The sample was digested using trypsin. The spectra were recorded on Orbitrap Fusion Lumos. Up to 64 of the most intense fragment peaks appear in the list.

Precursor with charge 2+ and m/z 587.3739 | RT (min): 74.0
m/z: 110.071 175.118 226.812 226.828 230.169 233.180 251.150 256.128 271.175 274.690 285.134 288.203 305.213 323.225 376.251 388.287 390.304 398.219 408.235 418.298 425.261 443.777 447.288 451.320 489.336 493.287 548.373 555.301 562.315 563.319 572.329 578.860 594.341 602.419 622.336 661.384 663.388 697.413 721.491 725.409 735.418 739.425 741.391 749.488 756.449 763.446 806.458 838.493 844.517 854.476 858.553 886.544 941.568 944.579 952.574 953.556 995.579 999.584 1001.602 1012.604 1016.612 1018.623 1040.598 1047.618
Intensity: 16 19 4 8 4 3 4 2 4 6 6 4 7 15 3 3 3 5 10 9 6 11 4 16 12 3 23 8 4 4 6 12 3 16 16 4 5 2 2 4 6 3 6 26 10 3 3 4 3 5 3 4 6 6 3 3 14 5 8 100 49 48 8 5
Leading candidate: (tmtpro)-LAIFHLR
Reliability: 99%
Other possibilities: none
Formula: C50[13C]7H93N13[15N]2O11
Calculated mass: 1172.7355 Da
Bond coverage: 6 of 6
Neutral mass: 1172.733 Da
Explained peaks: 175.12 y1; 288.20 y2; 425.26 y3; 572.33 y4; 756.45 y6; 418.30 b1; 489.34 b2; 602.42 b3; 749.49 b4; 886.54 b5; 443.78 b5^2; 271.18 y2-NH3; 408.24 y3-NH3; 555.30 y4-NH3; 739.43 y6-NH3; 390.30 a1; 721.49 a4; 858.55 a5; 578.86 precursor-NH3^2; 398.22 int(IFH); 110.07 imm. H; 305.21 intact tag